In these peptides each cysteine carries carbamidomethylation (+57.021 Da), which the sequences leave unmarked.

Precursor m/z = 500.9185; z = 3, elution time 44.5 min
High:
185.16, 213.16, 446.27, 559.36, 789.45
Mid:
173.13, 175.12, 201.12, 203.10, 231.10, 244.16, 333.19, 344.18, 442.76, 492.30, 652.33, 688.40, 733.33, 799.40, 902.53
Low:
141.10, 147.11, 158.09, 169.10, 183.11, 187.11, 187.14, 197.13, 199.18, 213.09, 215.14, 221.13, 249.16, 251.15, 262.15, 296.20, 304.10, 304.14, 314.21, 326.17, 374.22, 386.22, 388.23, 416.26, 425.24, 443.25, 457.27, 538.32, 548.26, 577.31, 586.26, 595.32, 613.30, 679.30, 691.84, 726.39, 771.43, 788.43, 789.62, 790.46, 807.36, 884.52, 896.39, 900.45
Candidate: HLSLGSVQMCGVGR 0.90
Mass error: -0.0 ppm | Intensity explained: 6% | Bonds covered: 7 of 13 | Organism: Bos taurus | Order taken from the database: H1-L2, S3-S6, G11-G13
Matched peaks: 158.09 -> y1-NH3, 175.12 -> y1, 251.15 -> b2, 388.23 -> y4, 548.26 -> y5, 577.31 -> b6-H2O, 595.32 -> b6, 679.30 -> y6, 807.36 -> y7
Likely interfering peptide: VLTEIIASR [z=2] - 213.16 -> b2, 262.15 -> y2, 314.21 -> b3, 333.19 -> y3, 443.25 -> b4, 446.27 -> y4, 559.36 -> y5, 688.40 -> y6, 789.45 -> y7, 902.53 -> y8

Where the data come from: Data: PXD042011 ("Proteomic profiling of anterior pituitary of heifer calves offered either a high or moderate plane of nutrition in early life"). The sample under study is from Bos taurus. Experimental condition: material: anterior pituitary; treatment: high plane of nutrition; time: 21 weeks of age. The protease here was trypsin. Precursors were fragmented using HCD; instrument: Q Exactive HF.